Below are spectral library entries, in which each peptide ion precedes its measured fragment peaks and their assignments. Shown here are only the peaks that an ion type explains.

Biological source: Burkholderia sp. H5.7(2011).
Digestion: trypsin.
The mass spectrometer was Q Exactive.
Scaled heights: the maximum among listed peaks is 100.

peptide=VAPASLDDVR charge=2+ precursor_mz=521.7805
86.10 54 immonium L/I
143.12 35 a2
171.11 25 b2
175.12 27 y1
256.13 17 int(PAS)
274.19 100 y2
389.22 10 y3
436.73 17 y8^2
504.24 11 y4
599.27 8 int(PASLDD)
704.36 43 y6
775.39 31 y7
872.44 13 y8
Reliability: 0.99

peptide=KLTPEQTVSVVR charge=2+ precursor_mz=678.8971
101.11 4 a1
175.12 14 y1
224.18 4 b2-H2O
242.19 18 b2
315.24 3 a3
325.22 5 b3-H2O
326.21 3 b3-NH3
343.23 22 b3
460.29 3 y4
507.78 13 y9^2
549.30 3 y10-H2O^2
558.30 15 y10^2
660.40 10 y6
669.89 13 parent-H2O^2
670.39 15 parent-NH3^2
788.46 11 y7
917.50 5 y8
1014.56 100 y9
1115.61 31 y10
1228.68 14 y11
Reliability: 0.99

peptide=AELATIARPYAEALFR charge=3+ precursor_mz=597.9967
157.13 7 int(LA-CO)
173.09 53 a2
175.12 9 y1
185.13 10 int(LA)
187.14 7 int(TI-CO)
201.09 82 b2
215.14 10 int(TI)
286.18 7 a3
305.16 6 y2-NH3
314.17 23 b3
506.31 7 y4
653.86 28 y11^2
704.39 83 y12^2
730.90 10 y13-H2O^2
739.91 100 y13^2
787.94 7 y14-NH3^2
796.45 87 y14^2
966.50 23 y8
1086.60 6 b10
Reliability: 0.99

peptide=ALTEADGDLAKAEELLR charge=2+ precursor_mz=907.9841
157.13 46 a2
175.12 42 y1
185.13 54 b2
231.10 32 int(TE)
268.17 31 b3-H2O
286.18 35 b3
302.14 20 int(TEA)
397.21 30 b4-H2O
401.28 22 y3
415.22 19 b4
417.16 21 int(TEAD)
468.25 16 b5-H2O
513.31 16 y4-NH3
530.33 23 y4
601.29 13 b6
607.84 44 y11^2
659.38 26 y5
665.35 22 y12^2
700.87 36 y13^2
730.41 80 y6
765.40 34 y14^2
773.33 21 b8
806.92 11 y15-H2O^2
815.92 100 y15^2
858.51 61 y7
872.46 17 y16^2
898.98 39 parent-H2O^2
929.55 75 y8
1042.63 64 y9
1157.66 26 y10
1214.68 87 y11
1329.71 84 y12
1400.74 55 y13
1529.80 28 y14
1630.84 20 y15
Reliability: 0.99